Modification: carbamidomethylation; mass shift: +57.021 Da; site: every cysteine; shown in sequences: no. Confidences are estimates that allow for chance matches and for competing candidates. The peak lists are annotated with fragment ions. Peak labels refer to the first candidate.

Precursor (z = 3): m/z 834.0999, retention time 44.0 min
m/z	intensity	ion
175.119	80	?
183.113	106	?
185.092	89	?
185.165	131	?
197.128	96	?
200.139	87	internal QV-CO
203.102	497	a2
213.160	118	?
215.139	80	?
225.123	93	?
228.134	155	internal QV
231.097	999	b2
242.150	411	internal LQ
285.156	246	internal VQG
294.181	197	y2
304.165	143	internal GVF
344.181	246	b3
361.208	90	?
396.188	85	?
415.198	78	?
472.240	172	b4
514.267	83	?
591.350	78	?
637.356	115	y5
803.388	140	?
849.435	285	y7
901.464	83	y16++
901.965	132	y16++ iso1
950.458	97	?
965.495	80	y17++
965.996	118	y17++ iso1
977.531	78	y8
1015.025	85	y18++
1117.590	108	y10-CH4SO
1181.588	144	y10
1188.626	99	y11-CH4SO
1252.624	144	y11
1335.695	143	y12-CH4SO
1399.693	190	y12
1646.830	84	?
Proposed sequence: TELQVQGVFVFAGM(ox)KPDTELFK [almost certain]
Calculated monoisotopic mass: 2499.2719 Da
Precursor error: +2.4 ppm
Explained intensity: 76%
Bond coverage: 12 of 21
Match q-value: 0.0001
Source protein: Thioredoxin reductase (trxB1, B5Y741)
Residues: 226-247
Species: Coprothermobacter proteolyticus
Neutral mass: 2499.278 Da
Order not fixed by the main ion series: T1-E2, G7-V10, G13-M14, P16-D17, T18-L20, F21-K22

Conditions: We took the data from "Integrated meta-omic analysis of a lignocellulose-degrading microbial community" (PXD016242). Conditions of this sample: organism: SEM1b microbial consortium (Ruminiclostridium thermocellum, Coprothermobacter proteolyticus, Methanothermobacter thermautotrophicus and others); material: cells from culture; medium: spruce cellulose medium; time: 13 h. The sample was digested using trypsin. Which instrument and fragmentation? Q Exactive and HCD.